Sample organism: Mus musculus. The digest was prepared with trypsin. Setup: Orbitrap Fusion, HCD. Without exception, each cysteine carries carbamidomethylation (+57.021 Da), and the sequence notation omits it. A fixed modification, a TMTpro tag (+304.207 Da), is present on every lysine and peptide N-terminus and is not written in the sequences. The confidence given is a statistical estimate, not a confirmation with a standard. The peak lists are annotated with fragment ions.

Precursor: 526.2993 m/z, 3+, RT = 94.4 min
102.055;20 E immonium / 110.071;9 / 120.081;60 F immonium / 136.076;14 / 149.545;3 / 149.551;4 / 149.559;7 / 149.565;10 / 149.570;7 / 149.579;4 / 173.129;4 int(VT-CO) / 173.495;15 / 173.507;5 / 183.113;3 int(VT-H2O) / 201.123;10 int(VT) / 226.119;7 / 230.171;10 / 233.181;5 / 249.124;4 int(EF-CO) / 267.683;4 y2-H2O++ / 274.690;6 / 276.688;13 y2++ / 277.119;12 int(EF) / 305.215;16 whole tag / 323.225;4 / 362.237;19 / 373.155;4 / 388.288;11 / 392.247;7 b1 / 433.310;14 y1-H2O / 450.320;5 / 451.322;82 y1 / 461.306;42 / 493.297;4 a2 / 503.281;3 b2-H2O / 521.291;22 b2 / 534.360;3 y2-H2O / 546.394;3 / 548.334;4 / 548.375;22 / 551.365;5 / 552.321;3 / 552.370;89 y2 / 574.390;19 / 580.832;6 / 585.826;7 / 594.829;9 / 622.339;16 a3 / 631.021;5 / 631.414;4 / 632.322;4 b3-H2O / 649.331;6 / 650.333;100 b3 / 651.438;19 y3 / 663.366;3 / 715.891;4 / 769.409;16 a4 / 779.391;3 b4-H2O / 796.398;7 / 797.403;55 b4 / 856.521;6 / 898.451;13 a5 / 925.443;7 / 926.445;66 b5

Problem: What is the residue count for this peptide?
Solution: The peptide has 8 residues.

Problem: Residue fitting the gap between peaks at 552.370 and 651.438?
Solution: Taking the difference yields 99.068, in agreement with valine (V), residue mass 99.068.

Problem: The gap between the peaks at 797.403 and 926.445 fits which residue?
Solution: Taking the difference yields 129.042, in agreement with glutamate (E), residue mass 129.043.

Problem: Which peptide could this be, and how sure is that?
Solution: SEEFEVTK
Assignment confidence: 0.90